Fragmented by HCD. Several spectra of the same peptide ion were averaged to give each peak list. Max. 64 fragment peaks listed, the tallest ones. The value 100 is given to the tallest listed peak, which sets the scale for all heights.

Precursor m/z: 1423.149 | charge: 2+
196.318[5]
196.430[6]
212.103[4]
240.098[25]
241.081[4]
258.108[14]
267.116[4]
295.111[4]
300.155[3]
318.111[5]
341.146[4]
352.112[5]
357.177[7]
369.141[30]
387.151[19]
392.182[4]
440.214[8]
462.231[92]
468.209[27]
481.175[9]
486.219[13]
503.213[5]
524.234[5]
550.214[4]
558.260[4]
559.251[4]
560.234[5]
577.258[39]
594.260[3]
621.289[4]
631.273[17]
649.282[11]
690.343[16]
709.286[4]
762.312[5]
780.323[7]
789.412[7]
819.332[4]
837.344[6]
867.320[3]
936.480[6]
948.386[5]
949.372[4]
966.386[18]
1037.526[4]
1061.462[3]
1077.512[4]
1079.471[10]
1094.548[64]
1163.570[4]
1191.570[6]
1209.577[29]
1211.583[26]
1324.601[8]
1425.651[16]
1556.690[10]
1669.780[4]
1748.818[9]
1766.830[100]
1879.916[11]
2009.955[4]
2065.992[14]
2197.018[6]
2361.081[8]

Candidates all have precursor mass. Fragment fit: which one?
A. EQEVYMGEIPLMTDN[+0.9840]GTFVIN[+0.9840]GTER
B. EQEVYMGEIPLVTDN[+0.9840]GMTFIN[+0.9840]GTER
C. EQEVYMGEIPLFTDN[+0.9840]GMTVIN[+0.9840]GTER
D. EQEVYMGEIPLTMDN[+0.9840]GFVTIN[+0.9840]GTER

Option A.

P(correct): 99%
Fragment matches: 462.231 is y4; 577.258 is y5; 690.343 is y6; 789.412 is y7; 936.480 is y8; 1037.526 is y9; 1094.548 is y10; 1209.577 is y11; 1324.601 is y12; 1425.651 is y13; 1556.690 is y14; 1669.780 is y15; 1766.830 is y16; 1879.916 is y17; 2065.992 is y19; 2197.018 is y20; 258.108 is b2; 387.151 is b3; 486.219 is b4; 649.282 is b5; 780.323 is b6; 837.344 is b7; 966.386 is b8; 1079.471 is b9; 559.251 is y5-H2O; 560.234 is y5-NH3; 1077.512 is y10-NH3; 1191.570 is y11-H2O; 1748.818 is y16-H2O; 240.098 is b2-H2O; 241.081 is b2-NH3; 369.141 is b3-H2O; 468.209 is b4-H2O; 631.273 is b5-H2O; 762.312 is b6-H2O; 819.332 is b7-H2O; 948.386 is b8-H2O; 1061.462 is b9-H2O; 621.289 is a5; 267.116 is YM-CO internal; 295.111 is YM internal; 300.155 is GEI internal; 318.111 is MGE internal; 357.177 is QEV internal; 392.182 is EVY internal; 481.175 is YMGE internal; 558.260 is PLMTD internal